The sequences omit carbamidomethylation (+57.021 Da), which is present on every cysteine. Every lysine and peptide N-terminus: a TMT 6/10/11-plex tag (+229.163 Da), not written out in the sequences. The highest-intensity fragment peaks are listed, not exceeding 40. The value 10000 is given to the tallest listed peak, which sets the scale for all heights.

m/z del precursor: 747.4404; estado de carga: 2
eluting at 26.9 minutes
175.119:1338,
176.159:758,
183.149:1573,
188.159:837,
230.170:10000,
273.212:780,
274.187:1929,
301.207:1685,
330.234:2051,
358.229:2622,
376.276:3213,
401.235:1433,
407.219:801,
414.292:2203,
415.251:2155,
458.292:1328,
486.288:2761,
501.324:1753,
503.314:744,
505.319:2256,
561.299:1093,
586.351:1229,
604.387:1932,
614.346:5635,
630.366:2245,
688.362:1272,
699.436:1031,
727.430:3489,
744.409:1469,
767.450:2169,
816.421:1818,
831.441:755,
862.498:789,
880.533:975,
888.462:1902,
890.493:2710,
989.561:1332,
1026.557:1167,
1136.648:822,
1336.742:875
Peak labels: y1 +K 376.276 | y2 +E 505.319 | y3 +V 604.387 | y4 +Y 767.450 | y5 +L 880.533 | y8 +GAQ 1136.648 | b1 +Q 358.229 | b2 +G 415.251 | b3 +A 486.288 | b4 +Q 614.346 | b5 +L 727.430 | b6 +Y 890.493 | b7 +V 989.561 | a1 330.234 | a3 458.292 | a4 586.351 | a5 699.436 | a6 862.498 | whole tag 230.170
Leading candidate: QGAQLYVEK, 0.99
Modified residues: only the fixed ones
Chemical formula: C62[13C]8H114N14[15N]2O19
Monoisotopic mass: 1492.8655 Da
Precursor error: +0.5 ppm
Cleavages seen: 8 of 8
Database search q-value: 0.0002
Precursor neutral mass: 1492.866 Da
Order not fixed by the main ion series: none

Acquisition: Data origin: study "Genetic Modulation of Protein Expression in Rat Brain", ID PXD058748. Organism of origin: Rattus norvegicus. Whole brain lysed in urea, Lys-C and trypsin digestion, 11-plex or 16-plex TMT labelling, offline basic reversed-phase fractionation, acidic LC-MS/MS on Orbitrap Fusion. The proteins underwent trypsin digestion. Acquisition details: instrument Orbitrap Fusion, fragmentation HCD.